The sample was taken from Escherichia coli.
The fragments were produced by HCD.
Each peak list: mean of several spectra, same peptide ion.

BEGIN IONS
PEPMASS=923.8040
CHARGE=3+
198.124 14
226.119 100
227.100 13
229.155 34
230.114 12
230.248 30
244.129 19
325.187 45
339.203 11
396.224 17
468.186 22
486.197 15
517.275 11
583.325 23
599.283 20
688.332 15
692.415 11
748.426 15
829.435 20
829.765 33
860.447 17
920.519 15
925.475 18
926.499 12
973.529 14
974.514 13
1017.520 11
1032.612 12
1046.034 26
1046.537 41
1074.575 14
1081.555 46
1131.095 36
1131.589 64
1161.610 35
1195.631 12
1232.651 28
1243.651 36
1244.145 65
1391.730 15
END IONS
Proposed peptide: M[Oxidation]TVQELSKEGFSALASTIETLAAAER (60%)
Peak assignments:
517.275	y5
860.447	y8
973.529	y9
1074.575	y10
1161.610	y11
1232.651	y12
974.514	y19-NH3²⁺
1017.520	y20-H2O²⁺